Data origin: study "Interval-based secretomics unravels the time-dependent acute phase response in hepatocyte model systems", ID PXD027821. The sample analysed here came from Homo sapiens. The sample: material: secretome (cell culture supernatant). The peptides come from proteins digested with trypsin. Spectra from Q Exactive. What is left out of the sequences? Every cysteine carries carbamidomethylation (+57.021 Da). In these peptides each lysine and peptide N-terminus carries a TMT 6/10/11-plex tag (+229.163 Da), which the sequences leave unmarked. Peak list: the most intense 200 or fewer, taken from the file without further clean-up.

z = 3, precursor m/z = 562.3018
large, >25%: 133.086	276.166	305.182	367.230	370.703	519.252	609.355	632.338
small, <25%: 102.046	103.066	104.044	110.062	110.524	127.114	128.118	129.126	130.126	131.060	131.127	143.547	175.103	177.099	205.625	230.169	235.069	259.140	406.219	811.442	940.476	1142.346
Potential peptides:
* HLEMAEILGADTR: 0.99
Modifications: only the fixed ones | Molecular formula: C69[13C]4H122N19[15N]O23S | Matched intensity: 61% | Bond coverage: 8 of 12 | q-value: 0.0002 | From protein: Hydroxyacid-oxoacid transhydrogenase, mitochondrial (ADHFE1, Q8IWW8) | Protein positions: 380-392 | Protein's organism: Homo sapiens
Ions assigned:
276.17  y2
609.36  b3
305.18  b3 2+
519.25  y5
370.70  b4 2+
367.23  b1
632.34  y6
230.17  intact tag
940.48  b6
406.22  b5 2+
811.44  b5
129.13  reporter
259.14  y2-NH3